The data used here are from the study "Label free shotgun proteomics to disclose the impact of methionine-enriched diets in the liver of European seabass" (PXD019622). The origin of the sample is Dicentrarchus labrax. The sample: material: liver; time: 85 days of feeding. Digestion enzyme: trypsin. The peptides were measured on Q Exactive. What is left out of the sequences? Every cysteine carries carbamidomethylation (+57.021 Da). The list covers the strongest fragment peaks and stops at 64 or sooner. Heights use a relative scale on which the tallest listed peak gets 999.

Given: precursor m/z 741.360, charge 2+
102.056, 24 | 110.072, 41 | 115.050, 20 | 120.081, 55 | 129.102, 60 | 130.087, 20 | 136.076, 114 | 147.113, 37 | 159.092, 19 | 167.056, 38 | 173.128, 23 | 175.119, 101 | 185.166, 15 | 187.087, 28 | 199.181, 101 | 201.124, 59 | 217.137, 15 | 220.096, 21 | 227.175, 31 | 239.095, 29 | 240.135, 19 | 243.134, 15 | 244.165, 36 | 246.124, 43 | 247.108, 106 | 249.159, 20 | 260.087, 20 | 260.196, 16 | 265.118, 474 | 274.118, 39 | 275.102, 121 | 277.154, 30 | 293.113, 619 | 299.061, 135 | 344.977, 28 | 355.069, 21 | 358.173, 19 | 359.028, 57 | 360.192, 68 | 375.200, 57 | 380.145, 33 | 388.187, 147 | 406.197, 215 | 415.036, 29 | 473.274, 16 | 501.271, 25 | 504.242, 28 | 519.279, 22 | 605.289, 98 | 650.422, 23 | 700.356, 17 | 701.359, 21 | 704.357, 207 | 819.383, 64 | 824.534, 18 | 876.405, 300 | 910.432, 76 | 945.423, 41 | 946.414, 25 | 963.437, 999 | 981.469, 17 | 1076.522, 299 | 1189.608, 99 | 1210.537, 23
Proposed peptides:
- EYLISGDVTEAER: 99%
Mods: none
Backbone bonds with an ion: 10 of 12
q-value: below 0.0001
Taxon: Dicentrarchus labrax
Precursor neutral mass: 1480.705 Da
Order taken from the database: E1-Y2, A11-E12
Peaks accounted for: 102.056 (a1+); 136.076 (Imm-Y); 173.128 (internal IS-CO); 175.119 (y1+); 199.181 (internal LI-CO); 201.124 (internal IS); 227.175 (internal LI); 249.159 (internal YL-CO); 260.087 (internal SGD); 265.118 (a2+); 275.102 (b2-H2O+); 277.154 (internal YL); 293.113 (b2+); 358.173 (y3-NH3+); 375.200 (y3+); 388.187 (b3-H2O+); 406.197 (b3+); 501.271 (b4-H2O+); 504.242 (y4+); 519.279 (b4+); 605.289 (y5+); 704.357 (y6+); 819.383 (y7+); 876.405 (y8+); 945.423 (y9-H2O+); 946.414 (y9-NH3+); 963.437 (y9+); 1076.522 (y10+); 1189.608 (y11+)